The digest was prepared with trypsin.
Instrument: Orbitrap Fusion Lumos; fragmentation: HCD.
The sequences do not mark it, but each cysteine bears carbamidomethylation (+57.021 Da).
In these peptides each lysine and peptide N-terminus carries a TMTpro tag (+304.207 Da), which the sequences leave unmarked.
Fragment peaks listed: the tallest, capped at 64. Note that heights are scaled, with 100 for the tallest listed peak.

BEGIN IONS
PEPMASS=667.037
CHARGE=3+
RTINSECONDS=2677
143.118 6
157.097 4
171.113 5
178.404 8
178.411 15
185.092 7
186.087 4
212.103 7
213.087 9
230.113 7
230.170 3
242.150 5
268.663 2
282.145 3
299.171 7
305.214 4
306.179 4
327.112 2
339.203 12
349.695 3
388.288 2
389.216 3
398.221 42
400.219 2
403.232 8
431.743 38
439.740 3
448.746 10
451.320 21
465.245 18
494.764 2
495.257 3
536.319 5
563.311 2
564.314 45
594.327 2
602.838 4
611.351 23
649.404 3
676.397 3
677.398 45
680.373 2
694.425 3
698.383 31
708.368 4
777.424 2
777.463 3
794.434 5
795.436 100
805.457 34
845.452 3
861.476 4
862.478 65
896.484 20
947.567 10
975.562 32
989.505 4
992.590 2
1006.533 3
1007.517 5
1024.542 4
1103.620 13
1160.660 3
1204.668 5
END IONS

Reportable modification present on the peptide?
No modifications to list.

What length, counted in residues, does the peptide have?
12 residues long.

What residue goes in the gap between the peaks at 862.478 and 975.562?
The gap amounts to 113.084; the matching residue is leucine or isoleucine (L/I) at residue mass 113.084.

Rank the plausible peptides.
CVLQGLQTPSCK
Assignment confidence: 99%

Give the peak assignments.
{"int GL-CO": 143.118, "int PS-CO": 157.097, "int GL": 171.113, "int PS": 185.092, "int QG": 186.087, "int QT-H2O": 212.103, "int QT": 230.113, "int LQ": 242.150, "int LQG": 299.171, "intact tag": 305.214, "y2++": 306.179, "y3++": 349.695, "y4-H2O++": 389.216, "y4++": 398.221, "int GLQT": 400.219, "y5-H2O++": 439.740, "y5++": 448.746, "y1+": 451.320, "b1+": 465.245, "a2+": 536.319, "b2+": 564.314, "y2-NH3+": 594.327, "y2+": 611.351, "a3+": 649.404, "b3+": 677.398, "y3-H2O+": 680.373, "y3+": 698.383, "y4-H2O+": 777.424, "a4+": 777.463, "y4+": 795.436, "b4+": 805.457, "b5-NH3+": 845.452, "b5+": 862.478, "y5+": 896.484, "a6+": 947.567, "b6+": 975.562, "y6-H2O+": 1006.533, "y6-NH3+": 1007.517, "y6+": 1024.542, "b7+": 1103.620, "b8+": 1204.668}

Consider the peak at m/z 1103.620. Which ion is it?
It is b7+ at m/z 1103.620: the first 7 residues (CVLQGLQ), charge 1+.